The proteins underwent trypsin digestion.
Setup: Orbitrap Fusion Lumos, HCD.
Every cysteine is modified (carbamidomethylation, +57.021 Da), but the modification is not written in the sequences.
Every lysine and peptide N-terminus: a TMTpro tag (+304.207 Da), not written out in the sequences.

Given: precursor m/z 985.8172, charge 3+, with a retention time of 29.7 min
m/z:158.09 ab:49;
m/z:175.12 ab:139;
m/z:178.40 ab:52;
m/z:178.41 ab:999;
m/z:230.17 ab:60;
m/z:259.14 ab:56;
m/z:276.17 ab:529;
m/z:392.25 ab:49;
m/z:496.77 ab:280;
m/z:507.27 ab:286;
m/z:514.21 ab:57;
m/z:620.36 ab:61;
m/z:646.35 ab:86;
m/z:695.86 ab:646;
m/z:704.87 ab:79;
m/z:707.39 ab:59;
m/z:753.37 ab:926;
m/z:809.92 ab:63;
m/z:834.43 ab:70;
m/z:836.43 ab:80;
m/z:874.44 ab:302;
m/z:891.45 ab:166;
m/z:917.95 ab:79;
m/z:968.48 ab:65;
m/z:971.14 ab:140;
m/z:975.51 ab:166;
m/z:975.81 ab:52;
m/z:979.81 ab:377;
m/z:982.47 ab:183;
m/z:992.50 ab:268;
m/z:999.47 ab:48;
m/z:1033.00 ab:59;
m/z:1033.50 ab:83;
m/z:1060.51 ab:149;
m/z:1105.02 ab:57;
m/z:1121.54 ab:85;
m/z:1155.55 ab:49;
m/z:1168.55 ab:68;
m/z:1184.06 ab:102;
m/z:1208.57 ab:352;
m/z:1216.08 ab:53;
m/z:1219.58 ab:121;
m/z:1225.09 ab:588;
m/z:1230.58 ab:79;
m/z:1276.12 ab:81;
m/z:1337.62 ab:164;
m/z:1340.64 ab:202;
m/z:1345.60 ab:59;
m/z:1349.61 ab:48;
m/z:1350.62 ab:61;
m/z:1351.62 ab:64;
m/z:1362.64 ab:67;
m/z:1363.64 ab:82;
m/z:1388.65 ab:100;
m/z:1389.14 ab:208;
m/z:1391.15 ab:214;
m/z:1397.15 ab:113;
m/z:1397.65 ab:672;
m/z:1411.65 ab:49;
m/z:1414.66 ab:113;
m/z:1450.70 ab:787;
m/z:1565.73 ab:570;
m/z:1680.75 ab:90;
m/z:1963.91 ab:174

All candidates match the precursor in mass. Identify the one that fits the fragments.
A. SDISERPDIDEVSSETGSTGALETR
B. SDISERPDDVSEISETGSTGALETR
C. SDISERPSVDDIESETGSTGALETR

Option C: SDISERPSVDDIESETGSTGALETR.

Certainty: very strong, 99%
Matched peaks: 158.09 y1-NH3 | 175.12 y1 | 259.14 y2-NH3 | 276.17 y2 | 392.25 b1 | 496.77 b6++ | 507.27 b2 | 514.21 internal PSVDD | 620.36 b3 | 646.35 y6 | 695.86 b10++ | 707.39 b4 | 753.37 b11++ | 809.92 b12++ | 834.43 y8 | 836.43 b5 | 874.44 b13++ | 891.45 y9 | 917.95 b14++ | 975.51 b6-NH3 | 979.81 precursor-H2O+++ | 982.47 b15++ | 992.50 y10 | 1033.00 b16++ | 1033.50 b16++ isotope | 1060.51 y20++ | 1105.02 b18++ | 1121.54 y11 | 1155.55 b19++ | 1168.55 y22++ | 1184.06 b20++ | 1208.57 y12 | 1216.08 y23-H2O++ | 1219.58 b21++ | 1225.09 y23++ | 1276.12 b22++ | 1337.62 y13 | 1340.64 b23++ | 1450.70 y14 | 1565.73 y15 | 1680.75 y16